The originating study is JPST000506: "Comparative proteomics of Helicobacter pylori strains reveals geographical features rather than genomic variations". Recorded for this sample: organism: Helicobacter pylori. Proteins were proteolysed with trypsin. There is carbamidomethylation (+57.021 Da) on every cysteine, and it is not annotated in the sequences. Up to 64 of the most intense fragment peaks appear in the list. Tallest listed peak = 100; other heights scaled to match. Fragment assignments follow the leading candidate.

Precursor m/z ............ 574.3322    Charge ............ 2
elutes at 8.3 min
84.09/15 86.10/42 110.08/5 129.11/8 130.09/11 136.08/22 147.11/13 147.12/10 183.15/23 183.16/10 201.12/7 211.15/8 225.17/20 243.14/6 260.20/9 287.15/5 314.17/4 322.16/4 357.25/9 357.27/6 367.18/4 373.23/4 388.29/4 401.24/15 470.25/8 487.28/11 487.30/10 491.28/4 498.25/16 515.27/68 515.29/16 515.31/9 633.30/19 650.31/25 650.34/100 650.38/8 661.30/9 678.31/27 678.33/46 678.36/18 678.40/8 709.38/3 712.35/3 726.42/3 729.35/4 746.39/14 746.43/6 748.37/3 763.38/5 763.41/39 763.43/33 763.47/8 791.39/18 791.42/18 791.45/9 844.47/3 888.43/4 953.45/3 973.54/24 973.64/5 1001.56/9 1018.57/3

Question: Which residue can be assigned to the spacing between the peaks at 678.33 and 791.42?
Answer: Difference 113.09, in line with leucine or isoleucine (L/I) (residue mass 113.08).

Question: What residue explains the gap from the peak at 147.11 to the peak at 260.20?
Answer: The distance between the peaks is 113.09, which fits the residue mass of leucine or isoleucine (L/I), 113.08.

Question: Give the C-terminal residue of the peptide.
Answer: Lysine, written K.

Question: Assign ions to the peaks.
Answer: 650.34 (a5); 515.27 (b4); 678.33 (b5); 763.43 (a6); 136.08 (Y immonium); 791.42 (b6); 498.25 (b4-NH3); 401.24 (b3); 147.11 (y1); 130.09 (y1-NH3); 487.28 (a4); 260.20 (y2); 357.25 (y3); 661.30 (b5-NH3); 1001.56 (b8); 129.11 (a1); 373.23 (a3)

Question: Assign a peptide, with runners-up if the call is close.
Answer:
  RIMNYIPIK [almost certain]

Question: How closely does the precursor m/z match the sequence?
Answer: The computed m/z is 574.3364; the error is therefore -7.4 ppm.